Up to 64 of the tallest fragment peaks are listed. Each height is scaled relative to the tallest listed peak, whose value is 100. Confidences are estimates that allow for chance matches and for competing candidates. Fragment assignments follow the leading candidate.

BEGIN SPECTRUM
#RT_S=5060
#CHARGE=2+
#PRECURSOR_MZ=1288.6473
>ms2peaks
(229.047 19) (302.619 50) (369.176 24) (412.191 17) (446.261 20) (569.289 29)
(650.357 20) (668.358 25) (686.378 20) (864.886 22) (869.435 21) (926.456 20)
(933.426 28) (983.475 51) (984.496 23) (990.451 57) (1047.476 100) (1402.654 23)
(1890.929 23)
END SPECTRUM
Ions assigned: 446.261 is y4+; 933.426 is y9+; 990.451 is y10+ +G; 1047.476 is y11+ +G; 1402.654 is y14+ +NQI; 1890.929 is y18+; 686.378 is b7+; 869.435 is y9-CH4SO+; 926.456 is y10-CH4SO+; 983.475 is y11-CH4SO+; 369.176 is b4-H2O+; 569.289 is b6-H2O+; 668.358 is b7-H2O+
Match: LGSEVTVVEFLNQIGGPGM(+15.99)DADIAK
Confidence: 0.90
Mass error: -1.5 ppm
Cleavages seen: 6 of 24
Protein's organism: Aspergillus brasiliensis
Precursor neutral mass: 2575.280 Da
Residues the ladder does not order: L1-V7, V8-L11, N12-I14, P17-A21, D22-K25

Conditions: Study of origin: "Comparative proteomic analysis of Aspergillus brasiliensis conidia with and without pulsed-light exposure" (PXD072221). The biological source of the sample is Aspergillus brasiliensis CBS 101740. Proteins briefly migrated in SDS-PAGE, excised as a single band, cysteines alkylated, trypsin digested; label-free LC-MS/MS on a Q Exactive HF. Sample details: strain: CBS 101740; material: conidia; treatment: pulsed light; dose: 1.24 J/cm2. Enzymatic digestion was performed using trypsin. MS used: Q Exactive HF.